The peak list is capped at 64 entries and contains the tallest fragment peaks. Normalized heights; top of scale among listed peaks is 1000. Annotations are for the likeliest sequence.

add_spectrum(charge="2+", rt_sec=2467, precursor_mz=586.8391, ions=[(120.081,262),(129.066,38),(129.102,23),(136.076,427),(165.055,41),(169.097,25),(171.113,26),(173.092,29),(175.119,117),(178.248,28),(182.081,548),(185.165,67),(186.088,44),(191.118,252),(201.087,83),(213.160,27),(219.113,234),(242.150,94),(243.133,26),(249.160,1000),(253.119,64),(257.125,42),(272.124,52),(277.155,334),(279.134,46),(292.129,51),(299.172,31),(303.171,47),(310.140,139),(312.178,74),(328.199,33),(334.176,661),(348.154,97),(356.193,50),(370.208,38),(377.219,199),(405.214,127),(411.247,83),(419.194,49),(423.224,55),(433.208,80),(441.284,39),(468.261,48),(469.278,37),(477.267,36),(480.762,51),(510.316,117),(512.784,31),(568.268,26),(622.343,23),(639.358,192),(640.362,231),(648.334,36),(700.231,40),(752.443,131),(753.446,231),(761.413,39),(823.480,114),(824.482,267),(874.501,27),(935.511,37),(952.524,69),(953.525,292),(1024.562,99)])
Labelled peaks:
m/z 648.334: y8
m/z 761.413: y9
m/z 874.501: y10
m/z 186.088: b2
m/z 299.172: b3
m/z 129.102: y1-18
Rank 1: ANILISGGVGSGK (high)
Molecular formula: C50H89N15O17
Matched intensity: 3%
Backbone bonds with an ion: 4 of 12
Neutral mass: 1171.664 Da

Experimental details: Sample organism: Moorella thermoacetica ATCC 39073. The peptides come from proteins digested with trypsin. For these measurements the instrument was Orbitrap Fusion Lumos and fragmentation was done by HCD.